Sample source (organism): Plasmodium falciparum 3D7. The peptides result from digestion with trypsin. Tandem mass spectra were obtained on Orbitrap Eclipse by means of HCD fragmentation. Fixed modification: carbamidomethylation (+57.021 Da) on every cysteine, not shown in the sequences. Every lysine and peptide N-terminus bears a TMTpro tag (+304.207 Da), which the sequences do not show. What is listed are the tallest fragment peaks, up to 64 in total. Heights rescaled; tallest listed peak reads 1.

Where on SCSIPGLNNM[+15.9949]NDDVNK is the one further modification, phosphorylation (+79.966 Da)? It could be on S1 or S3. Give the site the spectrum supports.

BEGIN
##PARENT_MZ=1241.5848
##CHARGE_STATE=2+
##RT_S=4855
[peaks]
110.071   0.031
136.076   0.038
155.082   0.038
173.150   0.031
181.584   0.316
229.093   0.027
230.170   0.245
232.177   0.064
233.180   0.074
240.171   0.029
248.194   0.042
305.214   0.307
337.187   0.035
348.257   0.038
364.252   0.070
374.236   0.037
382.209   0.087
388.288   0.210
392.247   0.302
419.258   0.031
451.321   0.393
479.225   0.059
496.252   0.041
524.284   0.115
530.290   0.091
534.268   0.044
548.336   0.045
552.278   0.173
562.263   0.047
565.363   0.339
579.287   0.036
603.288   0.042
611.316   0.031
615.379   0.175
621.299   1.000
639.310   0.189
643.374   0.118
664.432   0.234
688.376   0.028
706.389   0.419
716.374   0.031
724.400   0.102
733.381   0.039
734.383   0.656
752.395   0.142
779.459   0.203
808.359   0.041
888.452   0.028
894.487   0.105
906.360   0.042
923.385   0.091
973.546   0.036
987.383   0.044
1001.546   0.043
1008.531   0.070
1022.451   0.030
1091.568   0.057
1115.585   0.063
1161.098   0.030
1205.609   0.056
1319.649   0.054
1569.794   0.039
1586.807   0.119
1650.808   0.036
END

SCS[+79.9663]IPGLNNM[+15.9949]NDDVNK, with S3 as the site. Ion(s) b1 at 392.247 and b2 at 552.278: match for S3, no match for S1.

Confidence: near certain
Labelled peaks: internal-PG = 155.08, internal-NN = 229.09, cleaved tag = 305.21, a1 = 364.25, internal-PGLN = 382.21, b1 = 392.25, y1 = 451.32, internal-PGLNN = 496.25, a2 = 524.28, b2-H2O = 534.27, y2-NH3 = 548.34, b2 = 552.28, y2 = 565.36, b3-H3PO4 = 621.30, y3 = 664.43, b4-H3PO4 = 734.38, y4 = 779.46, b6-H3PO4 = 888.45, y5 = 894.49, b7-H3PO4 = 1001.55, y6 = 1008.53, y7-CH4SO = 1091.57, b8-H3PO4 = 1115.59, y8-CH4SO = 1205.61, y9-CH4SO = 1319.65, y12-CH4SO = 1586.81, y12 = 1650.81